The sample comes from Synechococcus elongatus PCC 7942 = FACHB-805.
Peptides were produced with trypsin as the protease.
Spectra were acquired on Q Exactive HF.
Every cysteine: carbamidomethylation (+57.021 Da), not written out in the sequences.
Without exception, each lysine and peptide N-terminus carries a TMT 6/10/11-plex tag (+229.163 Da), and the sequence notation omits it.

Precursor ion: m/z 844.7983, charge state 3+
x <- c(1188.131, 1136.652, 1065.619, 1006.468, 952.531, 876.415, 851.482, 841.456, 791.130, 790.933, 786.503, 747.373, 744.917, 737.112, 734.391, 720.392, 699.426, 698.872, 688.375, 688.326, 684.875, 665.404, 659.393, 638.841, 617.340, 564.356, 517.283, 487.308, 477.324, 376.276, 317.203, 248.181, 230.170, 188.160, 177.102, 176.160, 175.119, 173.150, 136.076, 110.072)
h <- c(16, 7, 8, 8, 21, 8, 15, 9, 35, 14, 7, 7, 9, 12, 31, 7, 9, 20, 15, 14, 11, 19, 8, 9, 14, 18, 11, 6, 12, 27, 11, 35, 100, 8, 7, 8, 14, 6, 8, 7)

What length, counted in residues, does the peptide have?
Peptide length = 16 residues.

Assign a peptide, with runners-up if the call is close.
1. SAETEEKYAITWTSTK, high

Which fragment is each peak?
m/z 230.170: whole tag
m/z 734.391: b9(2+)
m/z 376.276: y1
m/z 952.531: y6
m/z 698.872: b8(2+)
m/z 665.404: y4
m/z 564.356: y3
m/z 851.482: y5
m/z 617.340: b7(2+)
m/z 790.933: b10(2+)
m/z 477.324: y2
m/z 317.203: b1
m/z 517.283: b3
m/z 841.456: b11(2+)
m/z 876.415: b6
m/z 1065.619: y7
m/z 136.076: imm(Y)
m/z 747.373: b5
m/z 1136.652: y8
m/z 487.308: int(EK)

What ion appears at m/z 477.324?
The ion observed at m/z 477.324 is y2. It represents the last 2 residues (TK), charge 1+.

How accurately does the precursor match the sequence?
m/z (calc) = 844.7982; error = +0.1 ppm.